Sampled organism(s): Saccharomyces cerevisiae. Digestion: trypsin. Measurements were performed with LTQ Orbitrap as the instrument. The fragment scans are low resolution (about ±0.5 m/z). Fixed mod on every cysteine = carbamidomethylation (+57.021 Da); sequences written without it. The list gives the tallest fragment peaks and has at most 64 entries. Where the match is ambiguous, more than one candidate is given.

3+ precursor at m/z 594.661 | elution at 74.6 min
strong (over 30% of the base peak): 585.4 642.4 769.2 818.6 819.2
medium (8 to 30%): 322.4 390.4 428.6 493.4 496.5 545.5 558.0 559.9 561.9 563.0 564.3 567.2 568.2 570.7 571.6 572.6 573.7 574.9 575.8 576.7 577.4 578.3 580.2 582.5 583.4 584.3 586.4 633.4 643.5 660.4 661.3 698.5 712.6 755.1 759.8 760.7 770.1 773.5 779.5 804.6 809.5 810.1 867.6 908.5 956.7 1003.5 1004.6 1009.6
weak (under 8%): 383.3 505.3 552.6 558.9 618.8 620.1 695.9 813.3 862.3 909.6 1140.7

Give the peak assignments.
{"390.4": "y6²⁺", "505.3": "y8²⁺", "545.5": "y4", "561.9": "y9²⁺ or b10-H2O²⁺", "570.7": "b10²⁺", "642.4": "y5", "643.5": "y5 13C", "660.4": "b6", "661.3": "b6 13C", "712.6": "b12²⁺", "769.2": "b13²⁺", "773.5": "b7", "779.5": "y6", "813.3": "y14²⁺", "818.6": "b14²⁺", "908.5": "y7", "909.6": "y7 13C", "1003.5": "b9", "1004.6": "b9 13C", "1009.6": "y8", "1140.7": "b10"}

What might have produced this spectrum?
1. RPTYAALTEHPWLVK, probability 99%

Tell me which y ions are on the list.
y4, y5, y6, y7, y8 and y14.

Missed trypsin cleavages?
Count: 0.

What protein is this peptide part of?
MAP kinase kinase PBS2 (PBS2, P08018), residues 611 to 625.